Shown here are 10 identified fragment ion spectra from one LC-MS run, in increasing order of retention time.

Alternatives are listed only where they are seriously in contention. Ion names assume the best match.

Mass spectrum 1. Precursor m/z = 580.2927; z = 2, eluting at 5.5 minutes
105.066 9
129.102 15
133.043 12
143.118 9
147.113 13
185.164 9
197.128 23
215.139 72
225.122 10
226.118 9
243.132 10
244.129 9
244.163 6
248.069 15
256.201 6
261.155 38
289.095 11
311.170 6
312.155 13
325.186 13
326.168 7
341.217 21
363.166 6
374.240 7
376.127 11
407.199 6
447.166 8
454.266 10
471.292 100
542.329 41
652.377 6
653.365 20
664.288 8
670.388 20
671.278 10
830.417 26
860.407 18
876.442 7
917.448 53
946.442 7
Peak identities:
147.113 y1+
261.155 y2+
374.240 y3+
471.292 y4+
542.329 y5+
670.388 y6+
830.417 y7+
917.448 y8+
243.132 b2+
129.102 y1-H2O+
244.129 y2-NH3+
454.266 y4-NH3+
653.365 y6-NH3+
407.199 y7-NH3++
225.122 b2-H2O+
312.155 b3-H2O+
671.278 b6-H2O+
215.139 a2+
248.069 internal-SC[Carbamidomethyl]
289.095 internal-C[Carbamidomethyl]Q
325.186 internal-PLN
376.127 internal-SC[Carbamidomethyl]Q
447.166 internal-SC[Carbamidomethyl]QA
133.043 imm(C(cam))
Match: ELSC[Carbamidomethyl]QAPLNK
Match probability: 99%
Other possibilities: none

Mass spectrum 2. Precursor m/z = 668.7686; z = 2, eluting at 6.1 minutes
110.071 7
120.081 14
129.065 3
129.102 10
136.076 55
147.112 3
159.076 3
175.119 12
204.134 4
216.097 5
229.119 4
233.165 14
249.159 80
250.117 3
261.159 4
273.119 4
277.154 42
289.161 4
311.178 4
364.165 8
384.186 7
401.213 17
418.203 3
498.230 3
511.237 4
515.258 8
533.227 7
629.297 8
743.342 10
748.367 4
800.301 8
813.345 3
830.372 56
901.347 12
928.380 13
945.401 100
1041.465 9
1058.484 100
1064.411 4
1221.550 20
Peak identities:
147.112 y1+
204.134 y2+
364.165 y3+
511.237 y4+
800.301 y6+
901.347 y7+
1064.411 y8+
159.076 b2+
273.119 b3+
129.102 y1-H2O+
120.081 imm(F)
136.076 imm(Y)
Match: TGNYTC[Carbamidomethyl]EFC[Carbamidomethyl]GK
Match probability: 99%
Other possibilities: none

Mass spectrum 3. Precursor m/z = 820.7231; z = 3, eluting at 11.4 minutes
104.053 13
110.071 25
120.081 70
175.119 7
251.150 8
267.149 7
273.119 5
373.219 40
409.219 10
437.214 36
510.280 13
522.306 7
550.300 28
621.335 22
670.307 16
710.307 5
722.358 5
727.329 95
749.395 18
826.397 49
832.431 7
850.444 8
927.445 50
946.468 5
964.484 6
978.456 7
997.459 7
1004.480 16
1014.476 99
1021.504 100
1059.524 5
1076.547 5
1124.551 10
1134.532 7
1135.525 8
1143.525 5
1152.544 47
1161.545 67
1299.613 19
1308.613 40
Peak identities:
175.119 y1+
373.219 y3+
510.280 y4+
670.307 y5+
727.329 y6+
826.397 y7+
927.445 y8+
1014.476 y9+
1161.545 y10+
1308.613 y11+
437.214 b4+
550.300 b5+
621.335 b6+
749.395 b7+
850.444 b8+
964.484 b9+
1021.504 b10+
1152.544 b11+
1299.613 b12+
1143.525 b21++
710.307 y6-NH3+
997.459 y9-NH3+
832.431 b8-H2O+
946.468 b9-H2O+
1004.480 b10-NH3+
1134.532 b11-H2O+
1135.525 b11-NH3+
409.219 a4+
522.306 a5+
1124.551 a11+
251.150 internal-LH
273.119 internal-TNG
104.053 imm(M)
110.071 imm(H)
120.081 imm(F)
Match: DALHLAQTNGMFFSTVGC[Carbamidomethyl]HPTR
Match probability: 99%
Other possibilities: none

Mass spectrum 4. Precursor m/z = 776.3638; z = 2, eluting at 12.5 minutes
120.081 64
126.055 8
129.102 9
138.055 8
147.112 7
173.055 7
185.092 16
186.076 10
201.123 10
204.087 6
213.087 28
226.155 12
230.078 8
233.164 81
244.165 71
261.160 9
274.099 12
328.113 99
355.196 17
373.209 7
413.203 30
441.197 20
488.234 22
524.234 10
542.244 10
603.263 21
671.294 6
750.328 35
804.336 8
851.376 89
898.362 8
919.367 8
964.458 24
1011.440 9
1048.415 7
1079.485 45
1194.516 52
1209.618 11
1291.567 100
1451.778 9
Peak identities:
147.112 y1+
244.165 y2+
373.209 y3+
488.234 y4+
603.263 y5+
750.328 y6+
851.376 y7+
964.458 y8+
1079.485 y9+
1194.516 y10+
1291.567 y11+
261.160 b2+
129.102 y1-H2O+
226.155 y2-H2O+
355.196 y3-H2O+
233.164 a2+
185.092 internal-PD-CO
213.087 internal-PD
328.113 internal-PDD
441.197 internal-IPDD
542.244 internal-PDDIT
120.081 imm(F)
Match: FIPDDITFDDEPK
Match probability: 99%
Other possibilities: none

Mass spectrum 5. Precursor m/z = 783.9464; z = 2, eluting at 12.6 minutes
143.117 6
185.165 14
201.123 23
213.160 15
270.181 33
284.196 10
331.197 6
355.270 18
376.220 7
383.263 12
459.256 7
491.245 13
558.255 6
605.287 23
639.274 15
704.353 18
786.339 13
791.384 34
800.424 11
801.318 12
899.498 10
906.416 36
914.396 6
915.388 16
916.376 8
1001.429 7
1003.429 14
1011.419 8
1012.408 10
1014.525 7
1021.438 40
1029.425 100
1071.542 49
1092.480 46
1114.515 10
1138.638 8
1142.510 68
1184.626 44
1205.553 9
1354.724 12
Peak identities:
331.197 y3+
459.256 y4+
800.424 y7+
899.498 y8+
1014.525 y9+
1071.542 y10+
1184.626 y11+
1354.724 y13+
213.160 b2+
270.181 b3+
383.263 b4+
185.165 a2+
355.270 a4+
284.196 internal-LGI
Match: VLGILGDVNNIQSPK
Match probability: 99%
Other possibilities: none

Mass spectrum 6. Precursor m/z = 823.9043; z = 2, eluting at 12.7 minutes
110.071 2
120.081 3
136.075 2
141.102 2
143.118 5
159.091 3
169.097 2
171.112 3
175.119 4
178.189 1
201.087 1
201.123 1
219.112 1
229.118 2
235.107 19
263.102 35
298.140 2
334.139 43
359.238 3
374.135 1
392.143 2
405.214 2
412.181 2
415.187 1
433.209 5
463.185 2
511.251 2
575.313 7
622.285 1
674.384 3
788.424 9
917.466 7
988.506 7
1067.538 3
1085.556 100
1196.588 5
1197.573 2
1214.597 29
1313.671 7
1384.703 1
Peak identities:
175.119 y1+
359.238 y3+
575.313 y5+
674.384 y6+
788.424 y7+
917.466 y8+
988.506 y9+
1085.556 y10+
1214.597 y11+
1313.671 y12+
1384.703 y13+
263.102 b2+
334.139 b3+
433.209 b4+
1067.538 y10-H2O+
1196.588 y11-H2O+
1197.573 y11-NH3+
235.107 a2+
405.214 a4+
141.102 internal-PA-CO
143.118 internal-AV-CO
169.097 internal-PA
171.112 internal-AV
201.087 internal-AE
201.123 internal-VE-CO
219.112 internal-FA
229.118 internal-VE
298.140 internal-EPA
412.181 internal-PAEN
511.251 internal-PAENV
120.081 imm(F)
Match: DFAVEPAENVSEALR
Match probability: 99%
Other possibilities: none

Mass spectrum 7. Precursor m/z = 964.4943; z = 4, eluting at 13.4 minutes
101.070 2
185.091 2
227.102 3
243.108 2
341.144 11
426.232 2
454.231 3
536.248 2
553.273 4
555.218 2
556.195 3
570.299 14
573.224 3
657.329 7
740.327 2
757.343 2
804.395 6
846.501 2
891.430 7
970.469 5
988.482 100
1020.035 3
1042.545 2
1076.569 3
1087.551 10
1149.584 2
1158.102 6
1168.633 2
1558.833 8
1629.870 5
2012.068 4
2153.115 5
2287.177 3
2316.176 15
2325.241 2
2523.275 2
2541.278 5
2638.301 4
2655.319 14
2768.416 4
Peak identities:
570.299 y6+
657.329 y7+
804.395 y8+
891.430 y9+
988.482 y10+
1087.551 y11+
573.224 b6+
757.343 b8+
1076.569 b21++
1158.102 b22++
2541.278 b24+
2655.319 b25+
2768.416 b26+
553.273 y6-NH3+
970.469 y10-H2O+
555.218 b6-H2O+
556.195 b6-NH3+
740.327 b8-NH3+
1149.584 b22-NH3++
2523.275 b24-H2O+
2638.301 b25-NH3+
185.091 internal-PS
227.102 internal-PE
243.108 internal-QN
341.144 internal-PEN
454.231 internal-PENI
101.070 imm(Q)
Match: DSQNGAIAPGHVSVIRPPQNLYPENIVPSFSPGPSGR
Match probability: 90%
Other possibilities: none

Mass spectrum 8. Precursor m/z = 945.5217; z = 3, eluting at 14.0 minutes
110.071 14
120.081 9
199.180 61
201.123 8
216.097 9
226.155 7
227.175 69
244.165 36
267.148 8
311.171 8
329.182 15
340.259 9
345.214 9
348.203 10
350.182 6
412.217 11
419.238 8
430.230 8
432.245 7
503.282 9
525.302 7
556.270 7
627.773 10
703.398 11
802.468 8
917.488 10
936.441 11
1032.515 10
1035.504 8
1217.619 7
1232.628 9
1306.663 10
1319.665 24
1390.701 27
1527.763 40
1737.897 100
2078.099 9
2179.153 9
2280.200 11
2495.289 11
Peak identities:
244.165 y2+
345.214 y3+
432.245 y4+
503.282 y5+
703.398 y7+
802.468 y8+
917.488 y9+
1032.515 y10+
1232.628 y12+
1319.665 y13+
1390.701 y14+
1527.763 y15+
1737.897 y17+
2078.099 y21+
2179.153 y22+
2280.200 y23+
2495.289 y25+
227.175 b2+
340.259 b3+
226.155 y2-H2O+
199.180 a2+
201.123 internal-LS
216.097 internal-SQ
311.171 internal-LSQ-H2O
329.182 internal-LSQ
348.203 internal-PLH
419.238 internal-PLHA
430.230 internal-LSQT
110.071 imm(H)
Match: ILLSQTTGVAIPLHASSLDDVSLASTPK
Match probability: 99%
Other possibilities: none

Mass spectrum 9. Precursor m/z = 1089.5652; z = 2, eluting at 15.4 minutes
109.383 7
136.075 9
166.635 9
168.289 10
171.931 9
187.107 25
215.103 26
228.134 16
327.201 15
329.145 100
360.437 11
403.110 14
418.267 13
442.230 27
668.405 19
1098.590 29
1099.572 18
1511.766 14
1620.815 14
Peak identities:
418.267 y4+
668.405 y6+
1098.590 y10+
215.103 b2+
329.145 b3+
442.230 b4+
1620.815 y14-NH3+
187.107 a2+
228.134 internal-NI
327.201 internal-VNI
136.075 imm(Y)
Match: DVNIVQFYTPFGEHLGTLK
Match probability: 90%
Other possibilities: none

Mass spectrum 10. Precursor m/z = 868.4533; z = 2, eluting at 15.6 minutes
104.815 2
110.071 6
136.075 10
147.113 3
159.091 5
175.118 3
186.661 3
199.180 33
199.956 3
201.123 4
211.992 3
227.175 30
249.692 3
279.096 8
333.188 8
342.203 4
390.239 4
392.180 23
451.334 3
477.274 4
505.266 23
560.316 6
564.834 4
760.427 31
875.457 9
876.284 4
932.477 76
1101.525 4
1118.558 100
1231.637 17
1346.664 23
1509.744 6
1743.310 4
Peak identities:
175.118 y1+
333.188 y3+
560.316 y5+
760.427 y7+
875.457 y8+
932.477 y9+
1118.558 y10+
1231.637 y11+
1346.664 y12+
1509.744 y13+
227.175 b2+
390.239 b3+
505.266 b4+
1101.525 y10-NH3+
199.180 a2+
201.123 internal-TV
279.096 internal-YD
392.180 internal-LYD
136.075 imm(Y)
159.091 imm(W)
Match: LLYDIWGDTVNIASR
Match probability: 99%
Other possibilities: none

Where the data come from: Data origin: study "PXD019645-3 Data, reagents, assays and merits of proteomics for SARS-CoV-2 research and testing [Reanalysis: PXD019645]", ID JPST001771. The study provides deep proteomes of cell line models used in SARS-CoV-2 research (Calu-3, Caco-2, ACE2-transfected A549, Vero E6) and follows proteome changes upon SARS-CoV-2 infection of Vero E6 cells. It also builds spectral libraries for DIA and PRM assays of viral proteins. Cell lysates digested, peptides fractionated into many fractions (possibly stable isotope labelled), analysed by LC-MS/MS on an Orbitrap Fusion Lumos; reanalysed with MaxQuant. Recorded for this sample: material: cells. Proteolysis was carried out with trypsin. The spectra were recorded on Orbitrap Fusion Lumos.